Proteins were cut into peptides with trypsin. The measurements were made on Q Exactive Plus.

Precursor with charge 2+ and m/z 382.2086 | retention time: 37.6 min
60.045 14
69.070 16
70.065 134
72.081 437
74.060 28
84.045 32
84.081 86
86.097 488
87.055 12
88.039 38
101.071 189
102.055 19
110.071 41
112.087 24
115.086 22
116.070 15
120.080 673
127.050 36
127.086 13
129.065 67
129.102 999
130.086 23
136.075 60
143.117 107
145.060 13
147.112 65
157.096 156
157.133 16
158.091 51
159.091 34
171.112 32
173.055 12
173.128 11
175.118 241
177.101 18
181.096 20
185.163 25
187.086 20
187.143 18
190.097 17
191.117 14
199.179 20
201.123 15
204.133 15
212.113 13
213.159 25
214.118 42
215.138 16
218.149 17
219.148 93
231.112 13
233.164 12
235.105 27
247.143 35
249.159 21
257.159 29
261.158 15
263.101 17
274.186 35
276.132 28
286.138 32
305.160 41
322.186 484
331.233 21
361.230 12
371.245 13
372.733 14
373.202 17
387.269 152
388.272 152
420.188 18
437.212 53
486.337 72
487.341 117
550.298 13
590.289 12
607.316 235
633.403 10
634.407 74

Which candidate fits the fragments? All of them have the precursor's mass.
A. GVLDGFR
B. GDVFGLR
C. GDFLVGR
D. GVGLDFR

D

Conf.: 99%
Annotated peaks: 72.081 imm V; 86.097 imm L/I; 88.039 imm D; 112.087 imm R-NH3; 120.080 imm F; 129.102 a2; 143.117 int. GL-CO; 157.096 b2; 158.091 y1-NH3; 171.112 int. GL; 175.118 y1; 214.118 b3; 235.105 int. DF-CO; 263.101 int. DF; 286.138 int. GLD; 305.160 y2-NH3; 322.186 y2; 373.202 prec-H2O 2+; 420.188 y3-NH3; 437.212 y3; 550.298 y4; 590.289 y5-NH3; 607.316 y5
Probably co-isolated: GAFVLVR (2+, m/z 381.24): 129.065 b2; 274.186 y2; 276.132 b3; 387.269 y3; 486.337 y4; 633.403 y5